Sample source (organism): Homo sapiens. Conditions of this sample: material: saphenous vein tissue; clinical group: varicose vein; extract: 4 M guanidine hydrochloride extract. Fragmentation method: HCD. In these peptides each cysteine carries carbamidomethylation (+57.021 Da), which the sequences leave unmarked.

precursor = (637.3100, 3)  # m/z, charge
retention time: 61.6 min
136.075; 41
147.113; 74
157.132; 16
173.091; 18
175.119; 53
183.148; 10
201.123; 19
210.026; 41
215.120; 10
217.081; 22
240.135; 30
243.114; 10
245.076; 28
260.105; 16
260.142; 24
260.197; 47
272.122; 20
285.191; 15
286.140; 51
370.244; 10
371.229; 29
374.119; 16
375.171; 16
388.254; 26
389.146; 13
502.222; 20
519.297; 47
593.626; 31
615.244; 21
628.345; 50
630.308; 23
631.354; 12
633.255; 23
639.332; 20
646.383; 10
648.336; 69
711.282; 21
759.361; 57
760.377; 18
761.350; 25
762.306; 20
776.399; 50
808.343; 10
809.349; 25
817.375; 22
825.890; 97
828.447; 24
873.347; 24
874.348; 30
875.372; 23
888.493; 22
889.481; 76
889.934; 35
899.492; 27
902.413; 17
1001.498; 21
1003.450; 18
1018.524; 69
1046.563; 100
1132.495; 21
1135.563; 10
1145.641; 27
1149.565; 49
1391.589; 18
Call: MKDEEKMEIQEMQLK (50%) / MKDEEKMELQEMQLK (50%)
Mass alone cannot separate the I and L versions.
Ions assigned for the first candidate: 147.113 (y1), 260.197 (y2), 388.254 (y3), 519.297 (y4), 648.336 (y5), 776.399 (y6), 889.481 (y7), 1018.524 (y8), 1149.565 (y9), 639.332 (y10(2+)), 825.890 (y13(2+)), 889.934 (y14(2+)), 593.626 (y14(3+)), 260.142 (b2), 375.171 (b3), 633.255 (b5), 761.350 (b6), 370.244 (y3-18), 371.229 (y3-17), 1001.498 (y8-17), 817.375 (y13-17(2+)), 243.114 (b2-17), 615.244 (b5-18), 875.372 (b7-17), 217.081 (int DE-28), 245.076 (int DE), 260.105 (int MQ), 374.119 (int DEE)